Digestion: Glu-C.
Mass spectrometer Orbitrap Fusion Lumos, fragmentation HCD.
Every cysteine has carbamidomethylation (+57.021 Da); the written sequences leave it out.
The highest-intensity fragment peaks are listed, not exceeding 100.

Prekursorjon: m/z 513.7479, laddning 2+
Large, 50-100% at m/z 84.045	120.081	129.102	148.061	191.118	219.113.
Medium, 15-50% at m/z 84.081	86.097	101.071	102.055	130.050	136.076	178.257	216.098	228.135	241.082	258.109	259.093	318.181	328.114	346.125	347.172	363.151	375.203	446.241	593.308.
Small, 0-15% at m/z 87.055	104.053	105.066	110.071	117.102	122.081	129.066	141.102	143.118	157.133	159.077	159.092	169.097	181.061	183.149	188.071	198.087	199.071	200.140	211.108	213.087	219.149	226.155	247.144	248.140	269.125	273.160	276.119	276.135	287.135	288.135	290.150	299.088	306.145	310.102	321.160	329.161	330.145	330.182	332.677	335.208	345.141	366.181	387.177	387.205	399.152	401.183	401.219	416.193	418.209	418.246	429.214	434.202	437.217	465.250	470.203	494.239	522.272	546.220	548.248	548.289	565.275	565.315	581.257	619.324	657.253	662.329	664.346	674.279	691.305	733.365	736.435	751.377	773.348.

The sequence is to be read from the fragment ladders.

Precursor at m/z 513.7479 and 2+, hence neutral mass 1025.481 Da.

From a start of water plus a proton (19.018), the y ions read from the C-terminal end:
y1 148.061: +129.043 = E
y2 276.119: +128.058 = Q
y3 363.151: +87.032 = S
y5 581.257: +218.106 = perhaps A + F (order unknown)
Subtracting the last y ion from MH+: 445.23 = an unassigned stretch

b series | from N-terminus | start H+ (1.007):
b2 219.113: +218.106 = perhaps A + F (order unknown)
b3 318.181: +99.068 = V
b4 446.241: +128.060 = Q
b5 593.308: +147.067 = F
b6 664.346: +71.038 = A
b7 751.377: +87.031 = S
The gap from the last b ion to the whole peptide (MH+, less water) is 257.10, which corresponds to perhaps A + W, or C(+57.02) + P, or E + Q (order unknown)

Sequence with mass gaps: <gap 218.106>VQFASQE.

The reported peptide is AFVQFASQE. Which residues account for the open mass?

218.106: AF, 218.106 by calculation
The whole peptide comes to 1025.482 Da, against 1025.481 measured.

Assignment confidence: very strong, 99%
Fragment annotation: 84.045 -> immonium E-18 | 101.071 -> immonium Q | 102.055 -> immonium E | 120.081 -> immonium F | 130.050 -> y1-18 | 148.061 -> y1 | 159.077 -> int AS | 191.118 -> a2 | 198.087 -> int SQ-18 | 200.140 -> int VQ-28 | 216.098 -> int SQ | 219.113 -> b2 | 219.149 -> int FV-28 | 228.135 -> int VQ | 247.144 -> int FV | 248.140 -> int QF-28 | 258.109 -> y2-18 | 259.093 -> y2-17 | 269.125 -> int ASQ-18 | 276.119 -> y2 | 276.135 -> int QF | 287.135 -> int ASQ | 288.135 -> int FAS-18 | 306.145 -> int FAS | 318.181 -> b3 | 345.141 -> y3-18 | 346.125 -> y3-17 | 347.172 -> int QFA | 363.151 -> y3 | 375.203 -> int FVQ | 418.246 -> a4 | 429.214 -> b4-17 | 434.202 -> int QFAS | 446.241 -> b4 | 522.272 -> int FVQF | 565.315 -> a5 | 581.257 -> y5 | 593.308 -> b5 | 664.346 -> b6 | 691.305 -> y6-18 | 733.365 -> b7-18 | 751.377 -> b7